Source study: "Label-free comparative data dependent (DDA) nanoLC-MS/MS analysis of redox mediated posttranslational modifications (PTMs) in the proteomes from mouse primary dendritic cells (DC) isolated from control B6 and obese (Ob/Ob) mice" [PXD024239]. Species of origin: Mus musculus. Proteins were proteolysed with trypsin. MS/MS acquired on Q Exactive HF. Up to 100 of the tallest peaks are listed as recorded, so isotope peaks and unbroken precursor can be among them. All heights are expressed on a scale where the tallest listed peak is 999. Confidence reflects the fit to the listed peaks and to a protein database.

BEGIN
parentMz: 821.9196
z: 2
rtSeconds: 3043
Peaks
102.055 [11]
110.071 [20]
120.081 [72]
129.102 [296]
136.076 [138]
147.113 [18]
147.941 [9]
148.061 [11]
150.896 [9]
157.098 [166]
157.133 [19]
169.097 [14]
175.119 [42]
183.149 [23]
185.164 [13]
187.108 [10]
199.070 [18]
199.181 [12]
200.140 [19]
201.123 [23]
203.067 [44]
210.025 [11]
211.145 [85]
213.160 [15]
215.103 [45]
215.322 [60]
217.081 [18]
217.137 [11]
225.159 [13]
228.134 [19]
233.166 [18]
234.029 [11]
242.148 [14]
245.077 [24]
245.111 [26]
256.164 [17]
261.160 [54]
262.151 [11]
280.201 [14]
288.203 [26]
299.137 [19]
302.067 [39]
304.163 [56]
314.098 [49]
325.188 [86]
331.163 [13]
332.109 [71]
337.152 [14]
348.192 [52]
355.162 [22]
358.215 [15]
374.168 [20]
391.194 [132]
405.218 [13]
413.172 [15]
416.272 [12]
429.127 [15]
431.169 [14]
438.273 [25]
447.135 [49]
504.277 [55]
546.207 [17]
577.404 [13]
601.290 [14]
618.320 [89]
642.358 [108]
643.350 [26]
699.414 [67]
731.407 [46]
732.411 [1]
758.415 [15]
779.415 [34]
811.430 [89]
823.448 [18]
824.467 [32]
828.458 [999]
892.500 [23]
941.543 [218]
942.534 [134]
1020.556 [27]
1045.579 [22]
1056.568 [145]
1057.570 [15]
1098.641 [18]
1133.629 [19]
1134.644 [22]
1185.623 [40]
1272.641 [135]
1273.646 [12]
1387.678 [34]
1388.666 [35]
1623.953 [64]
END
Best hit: GVVDSEDLPLNISRE
How sure: fair, 80%
Alternative assignments: GVVDSEDIPLNLSRE - speculative, 15%
The I/L forms fit the peaks equally well.
Explained peaks (best match): 102.055 = imm. E, 129.102 = a2, 148.061 = y1, 157.098 = b2, 183.149 = internal-LP-CO, 187.108 = internal-VD-CO, 199.070 = internal-SE-H2O, 200.140 = internal-LN-CO, 201.123 = internal-IS, 203.067 = internal-DS, 211.145 = internal-LP, 215.103 = internal-VD, 217.081 = internal-SE, 228.134 = internal-LN, 245.077 = internal-ED, 256.164 = b3, 304.163 = y2, 314.098 = internal-DSE-H2O, 325.188 = internal-PLN, 332.109 = internal-DSE, 374.168 = y3-NH3, 391.194 = y3, 438.273 = internal-LPLN, 447.135 = internal-DSED, 504.277 = y4, 601.290 = y5-NH3, 618.320 = y5, 731.407 = y6, 732.411 = y6 isotope, 811.430 = y7-NH3, 828.458 = y7, 941.543 = y8, 1056.568 = y9, 1057.570 = y9 isotope, 1185.623 = y10, 1272.641 = y11, 1273.646 = y11 isotope, 1387.678 = y12